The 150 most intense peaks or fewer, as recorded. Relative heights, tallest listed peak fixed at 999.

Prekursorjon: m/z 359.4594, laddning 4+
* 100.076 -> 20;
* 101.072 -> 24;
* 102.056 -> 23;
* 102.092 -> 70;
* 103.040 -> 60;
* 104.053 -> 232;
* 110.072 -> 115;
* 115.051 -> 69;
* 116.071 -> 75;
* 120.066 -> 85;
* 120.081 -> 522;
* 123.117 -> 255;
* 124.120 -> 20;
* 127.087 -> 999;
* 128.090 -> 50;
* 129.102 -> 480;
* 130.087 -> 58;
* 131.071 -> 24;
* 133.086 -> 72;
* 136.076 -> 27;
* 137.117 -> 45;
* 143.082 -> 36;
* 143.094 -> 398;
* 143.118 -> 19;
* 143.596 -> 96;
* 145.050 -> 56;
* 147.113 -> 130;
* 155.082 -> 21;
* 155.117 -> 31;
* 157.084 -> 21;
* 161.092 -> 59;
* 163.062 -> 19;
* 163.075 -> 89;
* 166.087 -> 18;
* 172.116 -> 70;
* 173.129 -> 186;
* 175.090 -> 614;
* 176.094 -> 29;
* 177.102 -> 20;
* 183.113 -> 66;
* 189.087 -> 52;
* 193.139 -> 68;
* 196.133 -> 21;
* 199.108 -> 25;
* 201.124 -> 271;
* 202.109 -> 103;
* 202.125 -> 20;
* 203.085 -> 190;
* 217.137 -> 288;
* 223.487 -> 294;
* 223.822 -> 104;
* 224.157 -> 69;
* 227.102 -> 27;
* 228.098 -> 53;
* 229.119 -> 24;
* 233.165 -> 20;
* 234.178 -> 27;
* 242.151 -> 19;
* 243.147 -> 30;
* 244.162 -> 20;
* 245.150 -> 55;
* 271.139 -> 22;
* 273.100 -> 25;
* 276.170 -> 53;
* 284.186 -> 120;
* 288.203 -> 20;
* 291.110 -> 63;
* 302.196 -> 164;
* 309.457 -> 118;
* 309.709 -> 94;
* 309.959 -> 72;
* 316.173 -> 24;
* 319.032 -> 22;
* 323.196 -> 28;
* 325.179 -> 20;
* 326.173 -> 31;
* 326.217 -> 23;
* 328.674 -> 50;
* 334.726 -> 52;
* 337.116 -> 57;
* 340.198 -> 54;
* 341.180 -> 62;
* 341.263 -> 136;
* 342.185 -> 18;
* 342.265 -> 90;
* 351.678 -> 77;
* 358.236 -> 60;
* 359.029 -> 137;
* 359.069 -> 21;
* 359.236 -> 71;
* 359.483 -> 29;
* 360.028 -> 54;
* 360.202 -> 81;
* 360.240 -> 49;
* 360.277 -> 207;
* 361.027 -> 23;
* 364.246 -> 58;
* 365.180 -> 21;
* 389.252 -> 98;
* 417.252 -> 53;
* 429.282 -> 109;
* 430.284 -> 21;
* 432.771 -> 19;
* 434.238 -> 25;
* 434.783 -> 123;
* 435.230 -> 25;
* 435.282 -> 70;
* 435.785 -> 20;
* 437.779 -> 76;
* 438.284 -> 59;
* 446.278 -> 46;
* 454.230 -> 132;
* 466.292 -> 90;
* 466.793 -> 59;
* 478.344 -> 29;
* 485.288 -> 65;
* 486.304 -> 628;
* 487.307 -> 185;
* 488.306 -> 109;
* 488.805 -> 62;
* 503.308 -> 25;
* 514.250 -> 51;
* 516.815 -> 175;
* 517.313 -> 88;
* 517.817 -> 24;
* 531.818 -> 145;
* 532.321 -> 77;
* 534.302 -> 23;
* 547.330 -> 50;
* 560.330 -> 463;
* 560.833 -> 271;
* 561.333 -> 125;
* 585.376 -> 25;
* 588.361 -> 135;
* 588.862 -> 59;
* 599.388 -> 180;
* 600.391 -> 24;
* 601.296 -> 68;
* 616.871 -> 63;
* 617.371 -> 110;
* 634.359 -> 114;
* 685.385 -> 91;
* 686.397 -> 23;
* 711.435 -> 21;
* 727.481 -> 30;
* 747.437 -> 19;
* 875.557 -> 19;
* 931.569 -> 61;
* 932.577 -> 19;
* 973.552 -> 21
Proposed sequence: AMLSTGFKIPKKN
Posterior probability: 99%
Modified residues: none; Chemical formula: C65H111N17O17S; Mass error: +1.4 ppm; Cleavages seen: 9 of 12; From protein: Multifunctional protein CAD (CAD, P27708); Location: 1302-1314; Species: Homo sapiens; Measured neutral mass: 1433.808 Da; Residues whose order the peaks leave open: A1-M2, K11-N13
Labelled peaks: [(486.304, "y4"), (175.090, "a2"), (120.081, "imm. F"), (560.330, "y10^2+"), (560.833, "y10^2+ isotope"), (104.053, "imm. M"), (203.085, "b2"), (487.307, "y4 isotope"), (599.388, "y5"), (516.815, "y9^2+"), (561.333, "y10^2+ 2nd isotope"), (488.306, "y4 2nd isotope"), (389.252, "y3"), (466.292, "y8^2+"), (517.313, "y9^2+ isotope"), (437.779, "y7^2+"), (115.051, "y1-H2O"), (616.871, "y11^2+"), (931.569, "y8"), (466.793, "y8^2+ isotope"), (438.284, "y7^2+ isotope"), (364.246, "y6^2+"), (446.278, "internal GFKI"), (727.481, "y6"), (243.147, "y2-H2O"), (176.094, "a2 isotope"), (434.238, "internal TGFK"), (517.817, "y9^2+ 2nd isotope"), (316.173, "b3"), (600.391, "y5 isotope"), (932.577, "y8 isotope")]

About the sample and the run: Taxonomy: Homo sapiens. Sample conditions: strain: Jurkat; extract: K-GG peptide immunoprecipitation; method: SILAC triple labelling (light/medium/heavy), basic reversed-phase fractionation; fraction: basic reversed-phase fraction 2. How were the ions fragmented? By HCD.